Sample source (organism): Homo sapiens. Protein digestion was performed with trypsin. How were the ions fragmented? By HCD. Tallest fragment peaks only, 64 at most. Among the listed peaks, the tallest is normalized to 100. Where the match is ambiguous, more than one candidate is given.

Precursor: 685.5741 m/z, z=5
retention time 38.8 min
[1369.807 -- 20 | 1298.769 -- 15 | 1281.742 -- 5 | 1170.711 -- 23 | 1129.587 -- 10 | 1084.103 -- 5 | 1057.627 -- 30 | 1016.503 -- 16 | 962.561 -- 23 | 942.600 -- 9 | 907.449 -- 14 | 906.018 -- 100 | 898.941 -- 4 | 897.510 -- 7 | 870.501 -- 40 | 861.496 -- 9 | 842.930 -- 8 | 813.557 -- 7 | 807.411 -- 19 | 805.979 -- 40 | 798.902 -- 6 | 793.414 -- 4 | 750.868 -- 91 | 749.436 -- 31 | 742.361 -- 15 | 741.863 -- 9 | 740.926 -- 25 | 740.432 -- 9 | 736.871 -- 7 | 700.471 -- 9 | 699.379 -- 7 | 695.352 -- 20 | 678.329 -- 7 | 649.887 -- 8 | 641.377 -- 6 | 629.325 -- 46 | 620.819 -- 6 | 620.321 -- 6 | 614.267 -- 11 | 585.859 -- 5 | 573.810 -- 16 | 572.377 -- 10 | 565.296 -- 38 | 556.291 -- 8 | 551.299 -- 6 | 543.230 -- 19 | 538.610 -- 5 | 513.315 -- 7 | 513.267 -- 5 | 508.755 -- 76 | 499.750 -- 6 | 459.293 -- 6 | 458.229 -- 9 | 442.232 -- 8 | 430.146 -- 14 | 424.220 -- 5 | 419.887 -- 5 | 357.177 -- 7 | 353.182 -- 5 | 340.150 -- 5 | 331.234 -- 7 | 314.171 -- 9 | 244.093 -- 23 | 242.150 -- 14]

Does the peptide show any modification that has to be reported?
The answer is no.

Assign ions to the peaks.
y3 at 331.234 | y4 at 459.293 | y5 at 572.377 | y6 at 700.471 | y7 at 813.557 | y8 at 942.600 | y9 at 1057.627 | y10 at 1170.711 | y10++ at 585.859 | y11 at 1298.769 | y11++ at 649.887 | y12 at 1369.807 | y13++ at 749.436 | y14++ at 805.979 | y15++ at 870.501 | y16++ at 906.018 | y17++ at 962.561 | y19++ at 1084.103 | b4 at 513.315 | b6 at 699.379 | b9 at 1016.503 | b9++ at 508.755 | b10 at 1129.587 | b10++ at 565.296 | b11++ at 629.325 | b11+++ at 419.887 | b12+++ at 458.229 | b13++ at 750.868 | b14++ at 807.411 | b14+++ at 538.610 | b15++ at 842.930 | b16++ at 907.449 | y11-NH3 at 1281.742 | y11-NH3++ at 641.377 | y13-H2O++ at 740.432 | y13-NH3++ at 740.926 | y15-H2O++ at 861.496 | y16-NH3++ at 897.510 | b8-H2O++ at 442.232 | b9-H2O++ at 499.750 | b10-H2O++ at 556.291 | b11-H2O++ at 620.321 | b11-NH3++ at 620.819 | b12-NH3++ at 678.329 | b13-H2O++ at 741.863 | b13-NH3++ at 742.361 | b14-NH3++ at 798.902 | b16-NH3++ at 898.941 | int. LQ at 242.150 | int. QD at 244.093 | int. IAE at 314.171 | int. DLQ at 357.177

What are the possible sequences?
RKLDGETTDLQDQIAELQAQIDELKLQLAK
Confidence: 99%
Alternative assignments: none